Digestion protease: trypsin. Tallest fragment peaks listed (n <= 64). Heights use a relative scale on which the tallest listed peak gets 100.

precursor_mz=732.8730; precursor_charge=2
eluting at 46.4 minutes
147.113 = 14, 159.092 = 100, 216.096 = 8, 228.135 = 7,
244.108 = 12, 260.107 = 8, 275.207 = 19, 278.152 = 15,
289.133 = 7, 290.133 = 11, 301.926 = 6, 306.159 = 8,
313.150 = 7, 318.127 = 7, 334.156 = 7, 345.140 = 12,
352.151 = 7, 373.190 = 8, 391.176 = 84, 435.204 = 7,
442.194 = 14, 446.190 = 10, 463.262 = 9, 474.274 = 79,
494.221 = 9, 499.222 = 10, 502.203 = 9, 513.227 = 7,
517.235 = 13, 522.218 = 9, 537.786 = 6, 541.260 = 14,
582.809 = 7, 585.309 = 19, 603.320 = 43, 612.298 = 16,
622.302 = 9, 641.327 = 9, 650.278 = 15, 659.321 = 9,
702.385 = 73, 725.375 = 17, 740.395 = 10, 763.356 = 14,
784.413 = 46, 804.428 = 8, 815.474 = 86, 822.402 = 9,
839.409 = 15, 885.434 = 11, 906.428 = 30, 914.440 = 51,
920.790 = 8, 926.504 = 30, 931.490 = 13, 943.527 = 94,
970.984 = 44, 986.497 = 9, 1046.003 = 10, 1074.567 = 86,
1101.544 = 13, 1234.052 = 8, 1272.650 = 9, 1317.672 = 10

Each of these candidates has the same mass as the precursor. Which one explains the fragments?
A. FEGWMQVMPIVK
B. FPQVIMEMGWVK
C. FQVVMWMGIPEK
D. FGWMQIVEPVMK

D; FGWMQIVEPVMK.

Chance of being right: 99%
Peak labels: y1 (147.113) | immonium W (159.092) | int. GW (244.108) | int. MQ (260.107) | y2 (278.152) | int. WM-28 (290.133) | int. WM (318.127) | int. MQI (373.190) | b3 (391.176) | y8-18(2+) (463.262) | y4 (474.274) | a4 (494.221) | b4 (522.218) | y9(2+) (537.786) | y5-18 (585.309) | y5 (603.320) | b5 (650.278) | y6 (702.385) | b6 (763.356) | y7 (815.474) | y8-17 (926.504) | y8 (943.527) | y9 (1074.567) | y11 (1317.672)